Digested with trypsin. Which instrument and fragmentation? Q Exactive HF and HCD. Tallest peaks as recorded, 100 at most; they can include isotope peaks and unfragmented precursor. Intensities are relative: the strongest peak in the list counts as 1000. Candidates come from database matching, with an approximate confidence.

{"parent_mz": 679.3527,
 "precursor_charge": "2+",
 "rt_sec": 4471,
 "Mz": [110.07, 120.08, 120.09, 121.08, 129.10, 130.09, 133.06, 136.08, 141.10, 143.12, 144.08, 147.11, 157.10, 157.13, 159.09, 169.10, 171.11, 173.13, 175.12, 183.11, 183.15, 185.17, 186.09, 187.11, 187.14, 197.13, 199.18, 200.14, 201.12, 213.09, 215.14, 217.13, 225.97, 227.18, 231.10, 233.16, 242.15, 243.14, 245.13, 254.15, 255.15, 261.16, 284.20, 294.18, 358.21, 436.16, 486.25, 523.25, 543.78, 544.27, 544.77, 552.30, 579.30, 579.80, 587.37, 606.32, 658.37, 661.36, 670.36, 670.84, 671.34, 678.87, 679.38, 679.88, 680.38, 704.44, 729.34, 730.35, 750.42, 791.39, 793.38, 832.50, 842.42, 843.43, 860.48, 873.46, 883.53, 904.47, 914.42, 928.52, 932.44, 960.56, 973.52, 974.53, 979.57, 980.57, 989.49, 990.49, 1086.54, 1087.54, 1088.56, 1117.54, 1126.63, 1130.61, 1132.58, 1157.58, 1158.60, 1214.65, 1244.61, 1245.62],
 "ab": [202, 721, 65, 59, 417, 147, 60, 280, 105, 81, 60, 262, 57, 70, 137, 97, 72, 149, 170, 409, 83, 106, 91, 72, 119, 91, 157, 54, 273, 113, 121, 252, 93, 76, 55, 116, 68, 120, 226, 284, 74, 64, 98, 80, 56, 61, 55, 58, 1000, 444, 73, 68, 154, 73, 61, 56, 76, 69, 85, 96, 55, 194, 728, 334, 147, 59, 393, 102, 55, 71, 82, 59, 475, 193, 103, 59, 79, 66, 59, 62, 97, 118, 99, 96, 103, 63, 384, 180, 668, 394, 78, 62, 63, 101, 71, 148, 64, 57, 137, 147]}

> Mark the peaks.
* 147.11 = y1 +K
* 294.18 = y2 +F
* 729.34 = y5 +C(cam)QF
* 842.42 = y6 +I
* 989.49 = y7 +F
* 1086.54 = y8 +P
* 543.78 = y8++
* 1157.58 = y9 +A
* 579.30 = y9++
* 1244.61 = y10 +S
* 201.12 = b2 +LS
* 129.10 = y1-H2O
* 130.09 = y1-NH3
* 183.11 = b2-H2O
* 254.15 = b3-H2O
* 173.13 = a2
* 670.84 = parent-NH3++
* 141.10 = internal-AP-CO
* 169.10 = internal-AP
* 217.13 = internal-PF-CO
* 233.16 = internal-FI-CO
* 245.13 = internal-PF
* 261.16 = internal-FI
* 358.21 = internal-PFI
* 436.16 = internal-C(cam)QF
* 120.08 = immonium F
* 121.08 = immonium F 13C
* 544.27 = y8++ 13C
* 579.80 = y9++ 13C
* 730.35 = y5 13C
* 843.43 = y6 13C
* 990.49 = y7 13C
* 1087.54 = y8 13C
* 1088.56 = y8 13C2
* 1245.62 = y10 13C

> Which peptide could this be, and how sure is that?
LSAPFIC(cam)QFFK (prob. 99%)

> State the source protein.
adenosine kinase (ADK, A0A8D3CDX8), residues 224 to 234 (other genes whose proteins hold it: 2).

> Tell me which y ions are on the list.
y1, y2, y5, y6, y7, y8, y9 and y10.

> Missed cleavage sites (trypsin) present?
None were missed.